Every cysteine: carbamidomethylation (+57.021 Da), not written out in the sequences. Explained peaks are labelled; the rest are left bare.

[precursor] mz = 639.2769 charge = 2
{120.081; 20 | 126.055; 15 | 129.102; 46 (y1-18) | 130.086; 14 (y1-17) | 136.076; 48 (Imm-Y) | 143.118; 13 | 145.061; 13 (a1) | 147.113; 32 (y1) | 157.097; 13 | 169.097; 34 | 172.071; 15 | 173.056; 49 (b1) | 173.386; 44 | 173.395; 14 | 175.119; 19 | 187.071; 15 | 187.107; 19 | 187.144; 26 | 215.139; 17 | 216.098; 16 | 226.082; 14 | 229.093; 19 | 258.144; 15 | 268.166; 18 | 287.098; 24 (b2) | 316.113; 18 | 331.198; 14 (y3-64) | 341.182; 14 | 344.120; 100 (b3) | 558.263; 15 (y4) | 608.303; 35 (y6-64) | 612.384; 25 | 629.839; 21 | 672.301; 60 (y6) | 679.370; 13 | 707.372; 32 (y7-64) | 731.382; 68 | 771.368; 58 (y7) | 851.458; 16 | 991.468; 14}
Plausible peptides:
  [+43.0058]-ENGYVGGYM[+15.9949]TK, probable, 90%
Modified residues: carbamylation on the N-terminus and oxidation on M9
Elemental formula: C54H80N14O20S
Calculated monoisotopic mass: 1276.5394 Da
Mass error: -0.1 ppm
Matched intensity: 50%
Backbone bonds with an ion: 7 of 10
Observed mass: 1276.539 Da
Residues whose order the peaks leave open: Y8-T10

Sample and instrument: Experimental condition: organism: human gut microbiota; material: fecal microbes (stool). Peptides were produced with trypsin as the protease. Instrument and fragmentation method: Orbitrap Fusion, HCD.